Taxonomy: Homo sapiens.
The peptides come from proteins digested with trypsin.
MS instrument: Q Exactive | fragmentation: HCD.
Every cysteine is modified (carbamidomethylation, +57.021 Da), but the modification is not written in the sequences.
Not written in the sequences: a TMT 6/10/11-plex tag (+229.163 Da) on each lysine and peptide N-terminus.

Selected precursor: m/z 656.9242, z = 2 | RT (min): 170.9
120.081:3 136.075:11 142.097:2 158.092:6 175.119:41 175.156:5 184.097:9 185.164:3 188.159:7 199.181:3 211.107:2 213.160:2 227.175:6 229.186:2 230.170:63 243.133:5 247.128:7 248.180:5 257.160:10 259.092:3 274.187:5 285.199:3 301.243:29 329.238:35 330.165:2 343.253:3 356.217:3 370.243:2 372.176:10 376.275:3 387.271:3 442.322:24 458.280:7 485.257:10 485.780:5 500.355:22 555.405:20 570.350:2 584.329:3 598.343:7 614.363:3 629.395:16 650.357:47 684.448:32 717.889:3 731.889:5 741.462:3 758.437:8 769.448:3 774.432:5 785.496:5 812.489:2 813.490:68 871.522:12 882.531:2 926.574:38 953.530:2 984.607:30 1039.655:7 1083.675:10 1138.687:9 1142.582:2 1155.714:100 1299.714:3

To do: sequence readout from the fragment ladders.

In neutral form, the 2+ precursor at m/z 656.9242 has a mass of 1311.834 Da.

y series | from C-terminus | start H2O + H+ (19.018):
y1 175.119: +156.101 = R
y2 274.187: +99.068 = V
y3 387.271: +113.084 = L/I
y4 500.355: +113.084 = L/I
y5 629.395: +129.040 = E
y6 758.437: +129.042 = E
y7 871.522: +113.085 = L/I
y8 984.607: +113.085 = L/I
Between the last y ion and the whole peptide (MH+): 328.23 = V with the terminal +229.16

b ladder, starting at 1.007 for a proton, read from the N-terminus:
b1 329.238: +328.231 = V with the terminal +229.16
b2 442.322: +113.084 = L/I
b3 555.405: +113.083 = L/I
b4 684.448: +129.043 = E
b5 813.490: +129.042 = E
b6 926.574: +113.084 = L/I
b7 1039.655: +113.081 = L/I
End of the b ladder to MH+ - H2O: 255.18 = a gap, perhaps R + V

It matches VILEELIVR, which is 1311.833 Da by calculation. Caveat: nothing in these steps tells L from I.

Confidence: almost certain, 99%
Annotated peaks:
m/z 158.092: y1-17
m/z 175.119: y1
m/z 185.164: internal IV-28
m/z 199.181: internal IL-28
m/z 213.160: internal IV
m/z 227.175: internal IL
m/z 230.170: intact tag
m/z 243.133: internal LE
m/z 257.160: y2-17
m/z 259.092: internal EE
m/z 274.187: y2
m/z 301.243: a1
m/z 329.238: b1
m/z 356.217: internal ILE
m/z 370.243: y3-17
m/z 372.176: internal LEE
m/z 387.271: y3
m/z 442.322: b2
m/z 485.257: internal ILEE
m/z 500.355: y4
m/z 555.405: b3
m/z 629.395: y5
m/z 684.448: b4
m/z 758.437: y6
m/z 785.496: a5
m/z 813.490: b5
m/z 871.522: y7
m/z 926.574: b6
m/z 984.607: y8
m/z 1039.655: b7